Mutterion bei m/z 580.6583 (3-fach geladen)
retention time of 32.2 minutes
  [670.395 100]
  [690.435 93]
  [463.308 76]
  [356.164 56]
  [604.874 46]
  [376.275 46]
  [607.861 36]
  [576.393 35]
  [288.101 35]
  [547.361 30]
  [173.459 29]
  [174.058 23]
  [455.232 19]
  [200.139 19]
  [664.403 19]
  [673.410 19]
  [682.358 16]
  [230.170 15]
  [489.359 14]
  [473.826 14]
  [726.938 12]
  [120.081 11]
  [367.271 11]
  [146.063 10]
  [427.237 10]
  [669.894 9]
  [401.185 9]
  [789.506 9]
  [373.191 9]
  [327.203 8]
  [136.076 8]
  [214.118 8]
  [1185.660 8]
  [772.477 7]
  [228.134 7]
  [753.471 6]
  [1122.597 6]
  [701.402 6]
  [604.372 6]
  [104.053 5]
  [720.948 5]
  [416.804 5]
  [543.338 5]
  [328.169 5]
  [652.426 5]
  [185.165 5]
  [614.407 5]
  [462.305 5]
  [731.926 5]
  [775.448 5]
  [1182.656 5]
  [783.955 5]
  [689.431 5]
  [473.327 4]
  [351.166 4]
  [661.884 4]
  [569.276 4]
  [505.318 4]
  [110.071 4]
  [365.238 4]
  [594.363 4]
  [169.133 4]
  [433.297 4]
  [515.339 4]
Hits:
1. [Acetyl]-MNIMDFNVK[TMT6plex]K[TMT6plex] (prob. 99%)
PTMs: acetylation on the N-terminus, a TMT 6/10/11-plex tag on K9 and a TMT 6/10/11-plex tag on K10
Monoisotopic mass: 1738.9516 Da
Matched intensity: 39%
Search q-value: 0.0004
Protein match: Endophilin-B1 (SH3GLB1, Q9Y371)
Precursor neutral mass: 1738.953 Da
What each peak is: 670.395: y7++, 604.874: y6++, 376.275: y1, 288.101: b2, 547.361: y5++, 174.058: b1, 230.170: whole tag, 473.826: y4++, 726.938: y8++, 120.081: Imm-F, 367.271: y2++, 146.063: a1, 401.185: b3, 373.191: a3, 104.053: Imm-M, 416.804: y3++, 775.448: y9-NH3++, 783.955: y9++, 661.884: y7-NH3++

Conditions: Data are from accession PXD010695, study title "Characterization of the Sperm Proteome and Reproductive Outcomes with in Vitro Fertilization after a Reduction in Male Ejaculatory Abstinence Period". Source species: Homo sapiens. The proteins were cleaved with trypsin. Note that the data were acquired on Orbitrap Fusion with HCD fragmentation.